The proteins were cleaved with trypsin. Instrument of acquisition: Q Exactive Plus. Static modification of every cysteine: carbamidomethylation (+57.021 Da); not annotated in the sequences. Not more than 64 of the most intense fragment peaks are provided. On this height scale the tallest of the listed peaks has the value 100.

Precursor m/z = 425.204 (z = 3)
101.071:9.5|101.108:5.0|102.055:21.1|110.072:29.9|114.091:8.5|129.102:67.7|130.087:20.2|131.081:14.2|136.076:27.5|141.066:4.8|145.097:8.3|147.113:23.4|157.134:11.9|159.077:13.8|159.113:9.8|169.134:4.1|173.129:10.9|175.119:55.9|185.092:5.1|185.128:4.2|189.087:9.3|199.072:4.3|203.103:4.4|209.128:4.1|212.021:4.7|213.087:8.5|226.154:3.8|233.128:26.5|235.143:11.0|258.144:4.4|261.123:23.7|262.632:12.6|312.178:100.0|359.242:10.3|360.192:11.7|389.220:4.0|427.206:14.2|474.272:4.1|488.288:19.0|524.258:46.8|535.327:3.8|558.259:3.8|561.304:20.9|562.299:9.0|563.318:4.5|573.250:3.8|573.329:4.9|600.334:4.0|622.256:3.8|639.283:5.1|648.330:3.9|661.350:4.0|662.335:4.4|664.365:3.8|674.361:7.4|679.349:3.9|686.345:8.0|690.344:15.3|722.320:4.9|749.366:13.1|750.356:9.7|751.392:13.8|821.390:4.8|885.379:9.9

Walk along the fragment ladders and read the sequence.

Precursor neutral mass is 1272.590 Da (m/z 425.204, charge state 3+).

y ions read from the C-terminal end; the starting point is water plus a proton (19.018):
y1 175.119: +156.101 = R
y2 312.178: +137.059 = H
y3 427.206: +115.028 = D
y4 524.258: +97.052 = P
y5 639.283: +115.025 = D
y7 885.379: +246.096 = a gap that may be M(+15.99) + V (this step gives no order)
The gap from the last y ion to the whole peptide (MH+) is 388.22, which corresponds to a gap, not read here

Reading the b ions from the N-terminus, with a proton (1.007) as the start:
b2 226.154: +225.147 = a gap that may be K + P (this step gives no order)
b3 389.220: +163.066 = Y
b4 488.288: +99.068 = V
b6 750.356: +262.068 = a gap that may be D + M(+15.99), or M + M (this step gives no order)

From b 488.288, y 639.283 and the neutral mass: 147.03 = M(+15.99)

Reading, N- to C-terminus: (225.147 Da)YVM[Oxidation]DPDHR (unresolved stretches are given as masses).

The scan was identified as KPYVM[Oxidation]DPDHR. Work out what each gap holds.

- KP: calculated 225.148, observed 225.147
Total: 1272.592 Da calculated, 1272.590 Da from the precursor.

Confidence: 99%
Matched peaks: 101.108 (a1) | 110.072 (H immonium) | 136.076 (Y immonium) | 175.119 (y1) | 185.092 (DP-CO internal) | 209.128 (b2-NH3) | 213.087 (DP internal) | 226.154 (b2) | 233.128 (PY-CO internal) | 261.123 (PY internal) | 262.632 (y4^2) | 312.178 (y2) | 360.192 (PYV internal) | 389.220 (b3) | 427.206 (y3) | 488.288 (b4) | 524.258 (y4) | 573.250 (y9^2) | 622.256 (y5-NH3) | 639.283 (y5) | 722.320 (y6-CH4SO) | 750.356 (b6) | 821.390 (y7-CH4SO) | 885.379 (y7)